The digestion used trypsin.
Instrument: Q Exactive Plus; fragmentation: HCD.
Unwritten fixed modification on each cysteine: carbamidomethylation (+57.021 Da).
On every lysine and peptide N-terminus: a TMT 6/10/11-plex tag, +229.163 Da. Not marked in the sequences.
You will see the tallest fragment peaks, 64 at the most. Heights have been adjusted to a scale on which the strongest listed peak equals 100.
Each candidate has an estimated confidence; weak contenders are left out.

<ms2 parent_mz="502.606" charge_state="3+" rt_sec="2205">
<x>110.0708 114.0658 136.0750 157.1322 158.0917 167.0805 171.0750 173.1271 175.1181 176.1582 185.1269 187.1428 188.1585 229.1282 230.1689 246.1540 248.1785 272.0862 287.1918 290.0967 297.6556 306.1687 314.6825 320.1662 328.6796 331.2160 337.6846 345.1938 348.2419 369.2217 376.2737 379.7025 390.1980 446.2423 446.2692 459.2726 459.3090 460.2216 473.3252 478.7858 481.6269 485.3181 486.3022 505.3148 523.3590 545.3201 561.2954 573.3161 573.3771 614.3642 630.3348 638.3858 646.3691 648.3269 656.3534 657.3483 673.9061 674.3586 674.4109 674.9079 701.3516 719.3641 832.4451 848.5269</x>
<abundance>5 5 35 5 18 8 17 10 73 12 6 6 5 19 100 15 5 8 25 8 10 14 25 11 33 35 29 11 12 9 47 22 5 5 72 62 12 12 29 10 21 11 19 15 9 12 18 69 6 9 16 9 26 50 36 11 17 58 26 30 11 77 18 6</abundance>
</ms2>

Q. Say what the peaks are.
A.
157.1322,internal LA-CO
158.0917,y1-NH3
175.1181,y1
185.1269,internal LA
229.1282,y2-NH3
230.1689,whole tag
246.1540,y2
272.0862,internal SDS-H2O
290.0967,internal SDS
331.2160,b1
446.2692,y4
459.2726,b2
545.3201,a3
561.2954,y5
573.3161,b3
646.3691,a4
648.3269,y6
656.3534,b4-H2O
674.3586,b4
701.3516,y7-H2O
719.3641,y7
832.4451,y8

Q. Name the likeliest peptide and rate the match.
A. TQNTLASDSLAR [99%]

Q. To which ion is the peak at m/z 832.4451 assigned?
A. mz=832.4451; ion=y8; description=the last 8 residues (LASDSLAR), charge 1+